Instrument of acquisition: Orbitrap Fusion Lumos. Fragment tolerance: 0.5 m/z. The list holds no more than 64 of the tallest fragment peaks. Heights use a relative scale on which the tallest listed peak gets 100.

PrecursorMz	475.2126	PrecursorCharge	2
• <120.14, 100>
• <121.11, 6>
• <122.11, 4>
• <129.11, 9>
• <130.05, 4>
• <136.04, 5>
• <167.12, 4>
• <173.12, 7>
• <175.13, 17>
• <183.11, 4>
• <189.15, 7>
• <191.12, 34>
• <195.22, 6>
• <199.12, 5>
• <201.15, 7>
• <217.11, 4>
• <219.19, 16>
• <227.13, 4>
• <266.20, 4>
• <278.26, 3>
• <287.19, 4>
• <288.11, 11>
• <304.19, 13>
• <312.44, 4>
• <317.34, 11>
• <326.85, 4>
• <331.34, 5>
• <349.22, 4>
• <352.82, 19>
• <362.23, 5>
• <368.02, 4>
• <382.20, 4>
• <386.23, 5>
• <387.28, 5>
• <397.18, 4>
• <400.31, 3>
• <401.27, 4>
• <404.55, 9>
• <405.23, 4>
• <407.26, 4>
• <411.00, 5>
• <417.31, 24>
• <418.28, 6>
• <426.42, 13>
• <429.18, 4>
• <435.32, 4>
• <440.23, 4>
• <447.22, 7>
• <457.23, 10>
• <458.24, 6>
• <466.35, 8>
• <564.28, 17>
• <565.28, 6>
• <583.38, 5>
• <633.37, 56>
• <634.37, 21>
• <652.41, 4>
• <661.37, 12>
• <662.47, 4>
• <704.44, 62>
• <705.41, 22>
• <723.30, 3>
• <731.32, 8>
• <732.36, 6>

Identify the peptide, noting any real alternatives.
FAS(+79.97)FIER 99%

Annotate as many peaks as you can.
y1 = 175.13 | a2 = 191.12 | b2-H2O = 201.15 | b2 = 219.19 | y2-NH3 = 287.19 | b3-H3PO4 = 288.11 | y2 = 304.19 | y5-H3PO4(2+) = 317.34 | y6-H3PO4(2+) = 352.82 | b3-H2O = 368.02 | b3 = 386.23 | y3 = 417.31 | y3 M+1 = 418.28 | precursor-H3PO4(2+) = 426.42 | b4-H3PO4 = 435.32 | y4 = 564.28 | y4 M+1 = 565.28 | y5-H3PO4 = 633.37 | y5-H3PO4 M+1 = 634.37 | y6-H3PO4 = 704.44 | y6-H3PO4 M+1 = 705.41 | y5 = 731.32

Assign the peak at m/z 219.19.
At m/z 219.19 the ion is b2, which denotes the first 2 residues (FA), charge 1+.

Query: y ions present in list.
y1, y2, y3, y4 and y5.

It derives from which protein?
Neurofilament light polypeptide (NEFL, P07196), residues 101 to 107.